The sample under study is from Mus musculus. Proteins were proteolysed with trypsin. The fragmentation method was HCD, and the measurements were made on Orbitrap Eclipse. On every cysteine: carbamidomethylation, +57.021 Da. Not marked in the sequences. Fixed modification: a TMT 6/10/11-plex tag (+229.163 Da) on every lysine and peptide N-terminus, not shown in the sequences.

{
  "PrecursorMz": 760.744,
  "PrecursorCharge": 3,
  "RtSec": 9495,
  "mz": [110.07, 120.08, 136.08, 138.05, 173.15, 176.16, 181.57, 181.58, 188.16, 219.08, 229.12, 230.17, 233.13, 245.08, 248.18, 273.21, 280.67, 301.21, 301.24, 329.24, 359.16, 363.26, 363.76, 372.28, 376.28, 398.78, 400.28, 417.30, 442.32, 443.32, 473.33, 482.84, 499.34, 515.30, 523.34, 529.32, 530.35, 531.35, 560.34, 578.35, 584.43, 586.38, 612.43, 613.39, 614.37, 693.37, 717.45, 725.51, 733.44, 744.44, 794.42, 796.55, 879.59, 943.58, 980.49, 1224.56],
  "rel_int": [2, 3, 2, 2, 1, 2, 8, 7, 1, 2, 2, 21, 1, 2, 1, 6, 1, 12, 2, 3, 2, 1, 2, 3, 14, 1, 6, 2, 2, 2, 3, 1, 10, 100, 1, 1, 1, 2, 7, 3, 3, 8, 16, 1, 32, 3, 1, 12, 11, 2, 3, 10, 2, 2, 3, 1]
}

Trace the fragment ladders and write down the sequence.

A precursor at m/z 760.744 with charge 3+ means a neutral mass of 2279.210 Da.

y ladder from the C-terminus, baseline water + proton = 19.018:
y1 376.28: +357.26 = K(+229.16)
y(n) 578.35: +202.07 = a gap consistent with A + M, or D + S
y(n) 693.37: +115.02 = D
y(n) 794.42: +101.05 = T
y(n) 980.49: +186.07 = a gap consistent with W, or A + D, or E + G
y(n) 1224.56: +244.07 = a gap consistent with D + E, or M(+15.99) + P
Interval from the last y ion to the full peptide (MH+): 1055.66 = an unresolved gap

Stepping through the b ions from the N-terminus, beginning from a proton (1.007):
b1 329.24: +328.23 = V with the terminal +229.16
b2 442.32: +113.08 = L/I
b3 499.34: +57.02 = G
b4 612.43: +113.09 = L/I
b5 725.51: +113.08 = L/I
b6 796.55: +71.04 = A
b7 943.58: +147.03 = M(+15.99)

Joining the ladders at b 943.58 and y 1224.56: 113.08 = L/I

So far the sequence reads VLGLLAM(+15.99)L[244.07 Da][186.07 Da]TD[202.07 Da]K, with masses in place of the unread parts. Read L as L or I.

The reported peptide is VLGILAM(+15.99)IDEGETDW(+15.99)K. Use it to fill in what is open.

DE weighs 244.070, for the gap of 244.07.
GE weighs 186.064, for the gap of 186.07.
W(+15.99) weighs 202.074, for the gap of 202.07.
Total: 2279.212 Da calculated, 2279.210 Da from the precursor.

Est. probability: 0.90
Marked peaks: intact tag (230.17) | a1 (301.24) | b1 (329.24) | y1 (376.28) | b2 (442.32) | b3 (499.34) | y2-H2O (560.34) | y2 (578.35) | a4 (584.43) | b4 (612.43) | y3 (693.37) | b5 (725.51) | y4 (794.42) | b6 (796.55) | b7-CH4SO (879.59) | b7 (943.58) | y6 (980.49) | y8 (1224.56)